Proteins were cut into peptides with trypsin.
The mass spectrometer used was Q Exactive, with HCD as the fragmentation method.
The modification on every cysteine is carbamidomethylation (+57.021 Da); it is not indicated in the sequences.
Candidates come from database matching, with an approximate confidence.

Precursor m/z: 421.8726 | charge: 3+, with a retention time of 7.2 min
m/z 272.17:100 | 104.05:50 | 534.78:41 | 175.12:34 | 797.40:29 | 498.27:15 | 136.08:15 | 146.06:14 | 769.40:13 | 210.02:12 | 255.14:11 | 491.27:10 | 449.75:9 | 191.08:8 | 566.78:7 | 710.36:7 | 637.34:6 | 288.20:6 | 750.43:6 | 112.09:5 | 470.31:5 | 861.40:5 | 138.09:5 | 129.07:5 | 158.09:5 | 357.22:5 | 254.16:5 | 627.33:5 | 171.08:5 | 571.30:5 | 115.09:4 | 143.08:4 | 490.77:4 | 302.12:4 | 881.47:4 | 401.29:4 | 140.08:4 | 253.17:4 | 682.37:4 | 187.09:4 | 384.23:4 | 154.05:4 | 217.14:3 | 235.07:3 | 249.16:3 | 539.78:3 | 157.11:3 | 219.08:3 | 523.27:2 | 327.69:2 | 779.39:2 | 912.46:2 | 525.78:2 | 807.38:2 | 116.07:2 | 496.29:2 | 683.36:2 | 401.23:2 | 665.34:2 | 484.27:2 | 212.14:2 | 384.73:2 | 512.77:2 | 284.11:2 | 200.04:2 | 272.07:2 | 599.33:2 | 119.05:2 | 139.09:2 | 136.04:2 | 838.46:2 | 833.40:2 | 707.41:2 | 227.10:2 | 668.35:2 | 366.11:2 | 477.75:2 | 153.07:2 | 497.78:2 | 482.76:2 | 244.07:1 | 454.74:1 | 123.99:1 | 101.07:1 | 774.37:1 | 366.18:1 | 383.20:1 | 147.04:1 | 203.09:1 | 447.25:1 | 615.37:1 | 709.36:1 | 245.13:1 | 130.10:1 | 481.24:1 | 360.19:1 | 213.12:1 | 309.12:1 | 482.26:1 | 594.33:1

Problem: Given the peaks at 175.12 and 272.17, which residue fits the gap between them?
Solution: The residue mass of proline (P) is 97.05, which matches the gap of 97.05.

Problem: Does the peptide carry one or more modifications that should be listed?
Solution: Yes, oxidation on M3.

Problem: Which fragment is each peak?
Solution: y1 +R (175.12); y2 +P (272.17); y4 +PE (498.27); y5^2 +R (327.69); y6^2 +I (384.23); y7^2 +M (449.75); y8^2 +M(ox) (523.27); y9^2 +S (566.78); b2 +MS (219.08); b3 +M(ox) (366.11); y1-H2O (157.11); y1-NH3 (158.09); y2-H2O (254.16); y2-NH3 (255.14); y3-H2O (383.20); y4-NH3 (481.24); y5-NH3 (637.34); y6-NH3 (750.43); y7-NH3 (881.47); y8-CH4SO^2 (491.27); y9-CH4SO^2 (534.78); b3-CH4SO (302.12); a2 (191.08); int MI-CO (217.14); int PE (227.10); int SM(ox) (235.07); int MI (245.13); int MIR (401.23); Imm-M (104.05); Imm-R-NH3 (112.09)

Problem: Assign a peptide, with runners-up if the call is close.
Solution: MSM(ox)MIRPEPR
Match probability: 99%

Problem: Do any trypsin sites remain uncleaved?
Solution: No, none.

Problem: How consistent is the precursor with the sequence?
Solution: Theoretical m/z = 421.8717, thus error = +2.1 ppm.

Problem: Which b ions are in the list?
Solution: b2 and b3.

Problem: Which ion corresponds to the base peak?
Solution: The peak at m/z 272.17 is y2: the last 2 residues (PR), charge 1+.